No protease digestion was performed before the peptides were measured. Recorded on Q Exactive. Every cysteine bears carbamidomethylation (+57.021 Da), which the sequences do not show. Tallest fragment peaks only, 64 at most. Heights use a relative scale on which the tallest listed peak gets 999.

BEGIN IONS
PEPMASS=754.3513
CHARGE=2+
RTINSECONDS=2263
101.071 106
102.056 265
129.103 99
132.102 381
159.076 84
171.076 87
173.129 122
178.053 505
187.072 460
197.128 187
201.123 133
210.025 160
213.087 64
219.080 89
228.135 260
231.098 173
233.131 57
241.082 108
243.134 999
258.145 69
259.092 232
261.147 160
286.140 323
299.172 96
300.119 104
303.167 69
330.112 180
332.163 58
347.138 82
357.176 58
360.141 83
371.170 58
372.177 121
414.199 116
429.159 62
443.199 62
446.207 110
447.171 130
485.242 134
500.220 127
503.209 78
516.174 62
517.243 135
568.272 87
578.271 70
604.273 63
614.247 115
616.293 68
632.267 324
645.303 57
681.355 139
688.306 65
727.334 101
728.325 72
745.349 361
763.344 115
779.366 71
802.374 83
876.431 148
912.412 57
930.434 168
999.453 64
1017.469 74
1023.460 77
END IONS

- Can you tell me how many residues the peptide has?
  A total of 14 residues.

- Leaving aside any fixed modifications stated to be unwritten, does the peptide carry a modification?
  Yes. Modification list: oxidation on M6.

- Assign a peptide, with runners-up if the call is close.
  GEVQAM[Oxidation]LGQSTEEL (confident)

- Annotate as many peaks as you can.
  y1 132.102, y2 261.147, y5 578.271, y7 763.344, y8 876.431, y9 1023.460, b2 187.072, b3 286.140, b4 414.199, b5 485.242, b6 632.267, b7 745.349, b8 802.374, b9 930.434, b10 1017.469, y2-18 243.134, y3-18 372.177, y6-18 688.306, b6-64 568.272, b7-64 681.355, b7-18 727.334, b7-17 728.325, b9-18 912.412, b10-18 999.453, a2 159.076, a3 258.145, a6 604.273, int. TE-18 213.087, int. AM[Oxidation] 219.080, int. VQ 228.135, int. TE 231.098, int. EE-18 241.082, int. EE 259.092, int. VQA 299.172, int. AM[Oxidation]L 332.163, int. QAM[Oxidation] 347.138, int. EVQ 357.176, int. TEE 360.141, int. VQAM[Oxidation] 446.207, int. STEE 447.171, imm. Q 101.071, imm. E 102.056

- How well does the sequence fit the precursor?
  The m/z should be 754.3509 in theory, so the error is +0.6 ppm.

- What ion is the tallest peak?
  The peak at m/z 243.134 belongs to y2-18, i.e. the last 2 residues (EL), charge 1+ after loss of water.